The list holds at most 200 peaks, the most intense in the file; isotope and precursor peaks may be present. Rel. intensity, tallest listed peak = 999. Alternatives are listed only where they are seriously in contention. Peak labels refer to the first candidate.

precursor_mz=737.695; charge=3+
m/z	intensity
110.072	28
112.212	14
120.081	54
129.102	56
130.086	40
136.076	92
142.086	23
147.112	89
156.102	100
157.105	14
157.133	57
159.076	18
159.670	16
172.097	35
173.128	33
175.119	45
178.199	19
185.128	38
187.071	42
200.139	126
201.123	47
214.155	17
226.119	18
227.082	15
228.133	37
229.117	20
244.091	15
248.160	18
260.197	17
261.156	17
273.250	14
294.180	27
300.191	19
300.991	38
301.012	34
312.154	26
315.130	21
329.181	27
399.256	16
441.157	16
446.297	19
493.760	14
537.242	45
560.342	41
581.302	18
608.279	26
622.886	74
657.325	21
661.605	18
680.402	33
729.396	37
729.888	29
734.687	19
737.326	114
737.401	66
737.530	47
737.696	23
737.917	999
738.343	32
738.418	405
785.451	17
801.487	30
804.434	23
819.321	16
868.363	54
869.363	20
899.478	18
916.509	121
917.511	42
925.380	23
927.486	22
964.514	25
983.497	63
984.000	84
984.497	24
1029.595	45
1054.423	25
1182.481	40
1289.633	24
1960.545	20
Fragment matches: [(147.112, "y1+ +K"), (260.197, "y2+ +L"), (446.297, "y3+ +K[Carboxymethyl]"), (560.342, "y4+ +N"), (801.487, "y6+ +QL"), (916.509, "y7+ +D"), (1029.595, "y8+ +I"), (537.242, "b5+"), (608.279, "b6+ +A"), (868.363, "b8+ +EM"), (925.380, "b9+ +G"), (1054.423, "b10+ +E"), (1182.481, "b11+ +Q"), (129.102, "y1-H2O+"), (130.086, "y1-NH3+"), (899.478, "y7-NH3+"), (737.696, "parent+++"), (315.130, "GEQ internal"), (110.072, "imm H"), (869.363, "b8+ isotope"), (917.511, "y7+ isotope")]
Hits:
1. HNDAVAEMGEQIDQLNK[Carboxymethyl]LK: moderate, 75%

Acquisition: Source organism: Frankliniella sp. BIOUG14947-G11. Conditions of this sample: material: whole insect; extract: anti-lactyllysine immunoaffinity enrichment. Enzymatic digestion was performed using trypsin. Mass spectrometer: Q Exactive HF. Fragmentation method: HCD.